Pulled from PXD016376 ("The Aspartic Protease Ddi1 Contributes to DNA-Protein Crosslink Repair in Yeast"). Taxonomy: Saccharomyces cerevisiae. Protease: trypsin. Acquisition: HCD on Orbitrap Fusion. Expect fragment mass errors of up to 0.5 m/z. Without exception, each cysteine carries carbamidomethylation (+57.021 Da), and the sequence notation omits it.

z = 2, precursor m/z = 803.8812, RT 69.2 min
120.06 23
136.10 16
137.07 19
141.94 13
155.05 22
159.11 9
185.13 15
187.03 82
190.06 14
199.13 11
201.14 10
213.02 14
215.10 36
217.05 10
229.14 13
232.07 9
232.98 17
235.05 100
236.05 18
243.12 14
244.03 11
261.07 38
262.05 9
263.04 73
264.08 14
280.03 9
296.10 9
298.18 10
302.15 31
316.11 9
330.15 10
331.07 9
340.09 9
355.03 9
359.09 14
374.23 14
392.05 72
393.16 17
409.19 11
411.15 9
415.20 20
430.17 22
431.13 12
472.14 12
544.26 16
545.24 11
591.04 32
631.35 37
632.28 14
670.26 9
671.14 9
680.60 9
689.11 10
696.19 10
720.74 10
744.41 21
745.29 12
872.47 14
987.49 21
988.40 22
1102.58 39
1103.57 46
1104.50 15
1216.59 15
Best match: MMELDDQLSEIFK[+8.0142]
ID confidence: 0.99
Modifications: a heavy SILAC label on K13
Elemental formula: C63[13C]6H111N13[15N]2O24S2
Theoretical neutral mass: 1605.7510 Da
Share of listed intensity explained: 43%
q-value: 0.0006
Source protein: rDNA transcriptional regulator POL5 (POL5, P39985)
Residues whose order the peaks leave open: none
Peak labels:
- y1, 155.05
- y2, 302.15
- y3, 415.20
- y4, 544.26
- y5, 631.35
- y6, 744.41
- y7, 872.47
- y8, 987.49
- y9, 1102.58
- b2, 263.04
- b3, 392.05
- y1-18, 137.07
- a2, 235.05
- immonium F, 120.06
- b3 isotope, 393.16
- y5 isotope, 632.28
- y6 isotope, 745.29